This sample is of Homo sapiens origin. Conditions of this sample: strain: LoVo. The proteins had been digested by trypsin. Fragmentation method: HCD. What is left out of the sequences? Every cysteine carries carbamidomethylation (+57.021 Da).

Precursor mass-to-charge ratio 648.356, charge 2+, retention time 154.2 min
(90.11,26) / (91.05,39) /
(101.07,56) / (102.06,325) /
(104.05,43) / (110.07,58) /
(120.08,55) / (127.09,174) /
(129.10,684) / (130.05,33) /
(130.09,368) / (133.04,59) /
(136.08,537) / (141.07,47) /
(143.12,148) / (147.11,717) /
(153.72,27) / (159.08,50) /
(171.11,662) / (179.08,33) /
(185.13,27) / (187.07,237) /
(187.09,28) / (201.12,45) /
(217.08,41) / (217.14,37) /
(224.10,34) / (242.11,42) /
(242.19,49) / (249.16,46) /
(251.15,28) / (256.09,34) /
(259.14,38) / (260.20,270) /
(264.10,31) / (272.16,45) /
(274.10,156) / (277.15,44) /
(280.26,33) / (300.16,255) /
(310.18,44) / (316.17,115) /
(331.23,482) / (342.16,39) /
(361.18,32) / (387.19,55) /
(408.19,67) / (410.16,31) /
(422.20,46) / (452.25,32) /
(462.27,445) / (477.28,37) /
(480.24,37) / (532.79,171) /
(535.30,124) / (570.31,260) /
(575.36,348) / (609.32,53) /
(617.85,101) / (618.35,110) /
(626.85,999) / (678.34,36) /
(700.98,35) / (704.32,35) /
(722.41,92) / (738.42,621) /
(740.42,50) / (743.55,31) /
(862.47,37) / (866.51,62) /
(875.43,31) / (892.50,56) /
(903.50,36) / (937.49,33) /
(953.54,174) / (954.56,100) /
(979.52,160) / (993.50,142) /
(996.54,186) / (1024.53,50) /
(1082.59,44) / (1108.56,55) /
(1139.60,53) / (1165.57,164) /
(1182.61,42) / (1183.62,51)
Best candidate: [Carbamyl]-LGESKYLMALK [99%]
Modified residues: carbamylation on the N-terminus | Chemical formula: C58H98N14O17S | Explained intensity: 56% | Cleavages seen: 10 of 10 | Protein: Methionine aminopeptidase 2 (METAP2, P50579) | Residues: 423-433 | Precursor neutral mass: 1294.697 Da | Residues the ladder does not order: none
Fragment ions:
- 147.11: y1 +K
- 260.20: y2 +L
- 331.23: y3 +A
- 462.27: y4 +M
- 575.36: y5 +L
- 738.42: y6 +Y
- 866.51: y7 +K
- 953.54: y8 +S
- 477.28: y8 2+
- 1082.59: y9 +E
- 1139.60: y10 +G
- 570.31: y10 2+
- 361.18: b6 2+
- 130.09: y1-NH3
- 242.19: y2-H2O
- 532.79: y9-H2O 2+
- 704.32: b6-NH3
- 129.10: a1
- 159.08: internal GE-CO
- 185.13: internal AL
- 187.07: internal GE
- 217.08: internal ES
- 249.16: internal YL-CO
- 256.09: internal GES-H2O
- 274.10: internal GES
- 277.15: internal YL
- 316.17: internal LMA
- 408.19: internal YLM
- 102.06: imm. E
- 104.05: imm. M
- 136.08: imm. Y